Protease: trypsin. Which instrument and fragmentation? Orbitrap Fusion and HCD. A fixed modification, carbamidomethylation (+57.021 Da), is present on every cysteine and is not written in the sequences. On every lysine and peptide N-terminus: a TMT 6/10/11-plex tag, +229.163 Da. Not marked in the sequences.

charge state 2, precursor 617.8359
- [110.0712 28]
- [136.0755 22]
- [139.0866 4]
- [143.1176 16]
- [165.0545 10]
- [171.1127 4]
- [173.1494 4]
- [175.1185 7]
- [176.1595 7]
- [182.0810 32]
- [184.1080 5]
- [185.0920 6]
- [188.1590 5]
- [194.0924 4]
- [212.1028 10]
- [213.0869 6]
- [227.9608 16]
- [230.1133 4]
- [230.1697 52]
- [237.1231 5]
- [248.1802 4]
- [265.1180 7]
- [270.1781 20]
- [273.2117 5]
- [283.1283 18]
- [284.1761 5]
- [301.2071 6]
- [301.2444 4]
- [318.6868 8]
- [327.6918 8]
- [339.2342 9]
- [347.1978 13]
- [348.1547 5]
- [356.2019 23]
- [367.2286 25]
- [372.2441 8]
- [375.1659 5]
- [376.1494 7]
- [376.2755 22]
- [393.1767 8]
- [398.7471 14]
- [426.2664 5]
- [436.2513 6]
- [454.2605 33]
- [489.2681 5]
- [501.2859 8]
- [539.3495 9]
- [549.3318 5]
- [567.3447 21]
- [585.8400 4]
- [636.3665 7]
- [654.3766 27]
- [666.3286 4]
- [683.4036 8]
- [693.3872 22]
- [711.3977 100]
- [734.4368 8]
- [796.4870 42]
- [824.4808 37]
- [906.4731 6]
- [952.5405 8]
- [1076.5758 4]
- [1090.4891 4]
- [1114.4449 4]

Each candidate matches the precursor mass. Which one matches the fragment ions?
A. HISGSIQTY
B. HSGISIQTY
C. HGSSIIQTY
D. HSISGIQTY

HSISGIQTY (D).

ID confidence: secure
Assignments: {"110.0712": "imm H", "136.0755": "imm Y", "143.1176": "GI-CO internal", "171.1127": "GI internal", "182.0810": "y1", "212.1028": "QT-H2O internal", "230.1133": "QT internal", "230.1697": "intact tag", "265.1180": "y2-H2O", "283.1283": "y2", "318.6868": "b4-H2O(2+)", "327.6918": "b4(2+)", "339.2342": "a1", "347.1978": "b5-H2O(2+)", "356.2019": "b5(2+)", "367.2286": "b1", "393.1767": "y3-H2O", "426.2664": "a2", "436.2513": "b2-H2O", "454.2605": "b2", "539.3495": "a3", "549.3318": "b3-H2O", "567.3447": "b3", "636.3665": "b4-H2O", "654.3766": "b4", "683.4036": "a5", "693.3872": "b5-H2O", "711.3977": "b5", "796.4870": "a6", "824.4808": "b6", "952.5405": "b7"}